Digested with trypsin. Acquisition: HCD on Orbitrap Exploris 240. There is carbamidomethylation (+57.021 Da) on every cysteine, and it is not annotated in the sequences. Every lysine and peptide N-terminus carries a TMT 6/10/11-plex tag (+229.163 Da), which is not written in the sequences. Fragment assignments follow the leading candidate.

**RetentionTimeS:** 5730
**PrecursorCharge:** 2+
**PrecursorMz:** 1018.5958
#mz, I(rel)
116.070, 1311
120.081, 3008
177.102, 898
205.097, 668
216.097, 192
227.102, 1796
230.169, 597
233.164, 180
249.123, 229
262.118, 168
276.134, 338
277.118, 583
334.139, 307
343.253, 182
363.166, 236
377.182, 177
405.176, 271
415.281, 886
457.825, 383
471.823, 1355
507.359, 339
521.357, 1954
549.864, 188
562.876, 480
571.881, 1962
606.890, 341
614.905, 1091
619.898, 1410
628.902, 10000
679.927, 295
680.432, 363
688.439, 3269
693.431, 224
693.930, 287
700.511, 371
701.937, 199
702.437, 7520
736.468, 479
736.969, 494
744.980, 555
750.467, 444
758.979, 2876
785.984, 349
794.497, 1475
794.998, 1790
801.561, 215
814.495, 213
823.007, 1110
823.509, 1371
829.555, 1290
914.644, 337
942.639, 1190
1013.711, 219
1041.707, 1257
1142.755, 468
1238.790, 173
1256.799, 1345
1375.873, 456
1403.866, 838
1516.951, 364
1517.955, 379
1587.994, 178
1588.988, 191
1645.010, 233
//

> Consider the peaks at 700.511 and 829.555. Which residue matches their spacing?
Gap 129.044: glutamate (E), residue mass 129.043.

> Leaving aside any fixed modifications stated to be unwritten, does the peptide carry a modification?
Modifications to report: none.

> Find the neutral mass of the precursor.
From (m/z − 1.00728) × 2 we get 2035.177 Da.

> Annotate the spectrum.
b7++ 628.902, b8++ 702.437, imm. F 120.081, b9++ 758.979, y2-H2O 227.102, b10++ M+1 794.998, b10++ 794.497, b7-H2O++ 619.898, b11++ M+1 823.509, b7 1256.799, y1 116.070, b3 829.555, b5 1041.707, b4 942.639, b11++ 823.007, int(GF-CO) 177.102, b8 1403.866, int(GF) 205.097, intact tag 230.169, int(FE) 277.118, b6 1142.755, a8 1375.873, b9-NH3++ 750.467, b9 M+1 1517.955, b2 700.511, b9 1516.951, b10-NH3++ 785.984, int(AGF) 276.134, a4 914.644, int(GFE) 334.139, b8-NH3++ 693.930, int(AGFE) 405.176, int(TNF) 363.166, b11 1645.010, int(FE-CO) 249.123, b8-H2O++ 693.431, a5 1013.711, a3 801.561, b11-NH3++ 814.495, int(TN) 216.097, b10 M+1 1588.988, b1 343.253, b10 1587.994, b7-H2O 1238.790, int(NF) 262.118

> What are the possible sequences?
LKEIVTNFLAGFEP
Match confidence: 99%